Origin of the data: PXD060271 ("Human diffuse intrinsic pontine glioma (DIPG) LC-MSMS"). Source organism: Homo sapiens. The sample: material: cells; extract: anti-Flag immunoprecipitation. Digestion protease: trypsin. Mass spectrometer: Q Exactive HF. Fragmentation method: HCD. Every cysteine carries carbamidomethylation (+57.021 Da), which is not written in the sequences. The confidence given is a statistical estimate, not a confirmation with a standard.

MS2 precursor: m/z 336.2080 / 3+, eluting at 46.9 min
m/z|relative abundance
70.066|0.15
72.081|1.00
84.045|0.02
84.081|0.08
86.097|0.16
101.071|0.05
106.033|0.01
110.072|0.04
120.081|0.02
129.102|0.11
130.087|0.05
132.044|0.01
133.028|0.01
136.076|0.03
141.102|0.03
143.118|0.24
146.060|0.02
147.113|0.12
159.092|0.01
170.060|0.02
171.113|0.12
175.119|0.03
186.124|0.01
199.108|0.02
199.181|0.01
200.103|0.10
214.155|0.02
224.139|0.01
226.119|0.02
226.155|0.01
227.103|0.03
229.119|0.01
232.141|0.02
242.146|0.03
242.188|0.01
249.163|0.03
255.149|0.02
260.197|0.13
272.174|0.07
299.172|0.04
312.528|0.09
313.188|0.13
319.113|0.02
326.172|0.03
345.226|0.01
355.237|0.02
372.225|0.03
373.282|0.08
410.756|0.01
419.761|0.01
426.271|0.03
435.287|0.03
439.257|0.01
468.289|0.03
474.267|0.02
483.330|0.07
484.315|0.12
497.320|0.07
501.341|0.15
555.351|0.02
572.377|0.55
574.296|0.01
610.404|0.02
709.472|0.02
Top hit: APEVLPKPR (high)
Modifications: none
Calculated monoisotopic mass: 1005.5971 Da
Share of listed intensity explained: 42%
Source protein: Cytochrome c oxidase subunit 6C (COX6C, P09669)
Residues: 2-10
Residues the ladder does not order: P6-K7
Fragment annotation: 175.119 y1+ | 272.174 y2+ | 497.320 y4+ | 249.163 y4++ | 610.404 y5+ | 709.472 y6+ | 355.237 y6++ | 419.761 y7++ | 468.289 y8++ | 312.528 y8+++ | 410.756 y7-H2O++ | 141.102 a2+ | 326.172 internal PEV | 439.257 internal PEVL | 70.066 immonium P | 72.081 immonium V | 84.045 immonium E-H2O | 84.081 immonium K-NH3 | 86.097 immonium L/I